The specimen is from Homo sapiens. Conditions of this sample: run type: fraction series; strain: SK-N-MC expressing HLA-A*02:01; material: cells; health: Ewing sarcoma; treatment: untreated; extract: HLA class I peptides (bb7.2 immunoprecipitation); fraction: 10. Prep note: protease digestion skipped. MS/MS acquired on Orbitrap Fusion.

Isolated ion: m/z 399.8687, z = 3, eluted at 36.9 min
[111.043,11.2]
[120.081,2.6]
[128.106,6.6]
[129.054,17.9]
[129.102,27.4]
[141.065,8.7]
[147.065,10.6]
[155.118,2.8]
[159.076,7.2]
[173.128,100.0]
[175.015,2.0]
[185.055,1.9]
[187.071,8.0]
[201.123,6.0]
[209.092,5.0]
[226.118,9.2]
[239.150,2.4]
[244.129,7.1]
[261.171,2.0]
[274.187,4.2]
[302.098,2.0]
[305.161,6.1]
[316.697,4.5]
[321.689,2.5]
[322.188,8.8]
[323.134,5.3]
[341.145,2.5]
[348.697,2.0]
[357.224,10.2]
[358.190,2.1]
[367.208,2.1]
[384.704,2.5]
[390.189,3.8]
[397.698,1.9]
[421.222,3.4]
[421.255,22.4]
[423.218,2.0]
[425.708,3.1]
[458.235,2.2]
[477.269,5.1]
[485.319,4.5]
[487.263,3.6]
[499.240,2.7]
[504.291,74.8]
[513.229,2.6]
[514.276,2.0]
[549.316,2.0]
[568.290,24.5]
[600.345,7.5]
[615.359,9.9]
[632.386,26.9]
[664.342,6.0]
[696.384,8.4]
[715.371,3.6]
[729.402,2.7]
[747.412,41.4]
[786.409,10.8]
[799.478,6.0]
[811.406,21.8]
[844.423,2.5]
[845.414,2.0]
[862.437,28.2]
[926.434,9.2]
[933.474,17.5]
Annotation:
- 120.081: Imm-F
- 173.128: a2
- 201.123: b2
- 302.098: ADD internal
- 305.161: y2-NH3
- 316.697: y5-CH4SO++
- 322.188: y2
- 348.697: y5++
- 397.698: y6-NH3++
- 421.255: y3
- 499.240: y8++
- 504.291: y4-CH4SO
- 568.290: y4
- 632.386: y5-CH4SO
- 696.384: y5
- 747.412: y6-CH4SO
- 811.406: y6
- 862.437: y7-CH4SO
- 926.434: y7
- 933.474: y8-CH4SO
ID: SLADDKM(ox)VRF 99%
Mods: oxidation on M7 | Elemental formula: C51H84N14O17S | Calculated monoisotopic mass: 1196.5860 Da | Explained intensity: 63% | Backbone bonds with an ion: 7 of 9 | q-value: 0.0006 | Protein: WD repeat and SOCS box-containing protein 1 (WSB1, Q9Y6I7) | Species: Homo sapiens | Observed mass: 1196.584 Da | Stretches of unproven order: S1-L2, R9-F10